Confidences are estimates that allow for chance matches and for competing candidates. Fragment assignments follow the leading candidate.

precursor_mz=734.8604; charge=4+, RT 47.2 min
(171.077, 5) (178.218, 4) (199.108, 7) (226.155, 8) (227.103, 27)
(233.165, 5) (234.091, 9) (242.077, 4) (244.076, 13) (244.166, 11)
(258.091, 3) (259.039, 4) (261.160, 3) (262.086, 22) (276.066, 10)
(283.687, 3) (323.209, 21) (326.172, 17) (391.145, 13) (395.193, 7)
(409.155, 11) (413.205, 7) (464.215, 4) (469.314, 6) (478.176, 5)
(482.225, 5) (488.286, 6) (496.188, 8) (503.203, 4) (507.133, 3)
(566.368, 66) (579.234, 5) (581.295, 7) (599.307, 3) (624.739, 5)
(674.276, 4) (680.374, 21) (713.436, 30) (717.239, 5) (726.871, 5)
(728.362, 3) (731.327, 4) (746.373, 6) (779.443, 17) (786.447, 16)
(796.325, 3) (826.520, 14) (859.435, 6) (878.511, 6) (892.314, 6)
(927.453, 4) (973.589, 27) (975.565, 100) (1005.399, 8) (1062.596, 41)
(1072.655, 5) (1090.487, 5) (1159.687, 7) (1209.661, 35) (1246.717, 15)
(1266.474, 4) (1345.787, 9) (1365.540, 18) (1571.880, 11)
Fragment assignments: y2 +PK 244.166, y4 +PK 469.314, y5 +P 566.368, y5++ 283.687, y6 +F 713.436, y7 +I 826.520, y8 +F 973.589, y9 +V 1072.655, y10 +S 1159.687, y11 +S 1246.717, y12 +V 1345.787, y14 +PE 1571.880, y14++ 786.447, b2 +DC(cam) 276.066, b4 +GC(pam) 507.133, b7 +KPC(cam) 892.314, b8 +I 1005.399, b8++ 503.203, b10 +C(cam)T 1266.474, b11 +V 1365.540, b13++ +PE 796.325, y2-H2O 226.155, b10-H2O++ 624.739, b11-H2O++ 674.276, int. PPK 323.209, int. VPE 326.172, int. PEVS 413.205, int. PEVSSV 599.307, int. PC(cam)IC(cam)TV 731.327
Potential peptides:
#1 DC(cam)GC(pam)KPC(cam)IC(cam)TVPEVSSVFIFPPKPK (likely)

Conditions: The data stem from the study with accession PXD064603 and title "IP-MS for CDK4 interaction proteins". Species sampled: Homo sapiens. Recorded for this sample: strain: HEK-293T; material: cells; genotype: Flag-CDK4 overexpression; treatment: anti-Flag immunoprecipitation; time: 48 h after transfection; extract: Flag M2-agarose pull-down, SDS-PAGE. Cleavage enzyme: trypsin. Fragmentation by HCD; spectra measured on Orbitrap Fusion Lumos.